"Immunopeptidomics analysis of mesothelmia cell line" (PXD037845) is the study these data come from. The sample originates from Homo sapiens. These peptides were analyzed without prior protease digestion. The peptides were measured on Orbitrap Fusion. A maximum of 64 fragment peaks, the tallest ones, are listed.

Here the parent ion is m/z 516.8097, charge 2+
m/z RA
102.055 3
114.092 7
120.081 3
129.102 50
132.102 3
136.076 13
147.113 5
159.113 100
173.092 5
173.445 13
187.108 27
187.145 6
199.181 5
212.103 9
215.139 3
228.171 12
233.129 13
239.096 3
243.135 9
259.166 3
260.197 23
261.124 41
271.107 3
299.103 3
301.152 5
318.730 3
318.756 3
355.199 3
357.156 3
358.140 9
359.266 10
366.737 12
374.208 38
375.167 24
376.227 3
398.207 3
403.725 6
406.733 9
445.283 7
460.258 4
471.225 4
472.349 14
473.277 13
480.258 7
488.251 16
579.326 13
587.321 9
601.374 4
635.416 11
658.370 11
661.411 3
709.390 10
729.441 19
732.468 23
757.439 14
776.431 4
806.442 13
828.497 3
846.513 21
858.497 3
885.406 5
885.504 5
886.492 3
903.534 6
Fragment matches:
ion	m/z
y(1)	132.102
y(2)	260.197
y(3)	359.266
y(4)	472.349
y(5)	635.416
y(6)	732.468
y(6)^2	366.737
y(7)	846.513
b(2)	187.108
b(3)	301.152
b(4)	398.207
y(1)-H2O	114.092
a(2)	159.113
int PYI	374.208
int NPY	375.167
int PYIV	473.277
int NPYI	488.251
int PYIVK	601.374
Imm-Y	136.076
Proposed peptides:
1. SVNPYIVKL [near certain]
Monoisotopic mass: 1031.6015 Da
Stretches of unproven order: S1-V2